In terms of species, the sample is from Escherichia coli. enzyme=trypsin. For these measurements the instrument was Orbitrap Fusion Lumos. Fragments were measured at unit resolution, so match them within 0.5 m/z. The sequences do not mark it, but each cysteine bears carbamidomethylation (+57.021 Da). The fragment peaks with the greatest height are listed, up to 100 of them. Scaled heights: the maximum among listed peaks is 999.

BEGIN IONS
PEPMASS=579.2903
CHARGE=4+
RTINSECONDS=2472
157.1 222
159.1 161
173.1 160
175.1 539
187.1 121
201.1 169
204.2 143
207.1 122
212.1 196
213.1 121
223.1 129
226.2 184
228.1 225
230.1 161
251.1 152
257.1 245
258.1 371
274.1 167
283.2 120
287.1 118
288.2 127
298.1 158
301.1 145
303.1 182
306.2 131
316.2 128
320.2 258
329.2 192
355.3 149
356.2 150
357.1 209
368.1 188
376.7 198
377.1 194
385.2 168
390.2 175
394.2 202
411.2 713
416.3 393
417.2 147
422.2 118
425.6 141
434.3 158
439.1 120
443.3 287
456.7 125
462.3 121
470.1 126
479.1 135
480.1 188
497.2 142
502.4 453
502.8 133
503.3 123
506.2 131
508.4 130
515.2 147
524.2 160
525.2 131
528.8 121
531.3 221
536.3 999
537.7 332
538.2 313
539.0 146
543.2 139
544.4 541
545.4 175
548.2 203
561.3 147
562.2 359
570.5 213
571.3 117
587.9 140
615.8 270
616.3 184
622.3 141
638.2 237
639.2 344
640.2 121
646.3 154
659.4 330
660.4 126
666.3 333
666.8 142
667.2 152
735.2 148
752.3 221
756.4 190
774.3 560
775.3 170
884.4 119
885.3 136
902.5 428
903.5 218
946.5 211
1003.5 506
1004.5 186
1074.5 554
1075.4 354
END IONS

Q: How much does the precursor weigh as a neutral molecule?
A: That works out to 2313.132 Da: (m/z − 1.00728) × 4.

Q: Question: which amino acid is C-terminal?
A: The residue is lysine (K).

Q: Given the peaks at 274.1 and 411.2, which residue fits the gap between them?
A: Peak-to-peak difference 137.1; matches histidine (H), residue mass 137.1.

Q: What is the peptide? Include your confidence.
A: ICHLNNCATGVATQDDKLRK
Certainty: confident, 99%

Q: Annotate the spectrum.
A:
y2: 303.1
y3: 416.3
y4: 544.4
y5: 659.4
y6: 774.3
y7: 902.5
y8: 1003.5
y8(2+): 502.4
y9: 1074.5
y9(2+): 537.7
y11(2+): 615.8
y12(2+): 666.3
b2: 274.1
b3: 411.2
b4: 524.2
b6: 752.3
b6(2+): 376.7
b7(2+): 456.7
b4-18: 506.2
b10-18(2+): 562.2
y3+i: 417.2
y4+i: 545.4
y5+i: 660.4
y6+i: 775.3
y7+i: 903.5
y8+i: 1004.5
y9+i: 1075.4

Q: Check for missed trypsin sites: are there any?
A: The enzyme failed to cut after K17 and R19, giving a count of 2.

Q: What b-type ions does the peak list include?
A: b2, b3, b4, b6 and b7.

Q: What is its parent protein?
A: Glutamate synthase [NADPH] large chain (gltB, P09831), residues 1107 to 1126.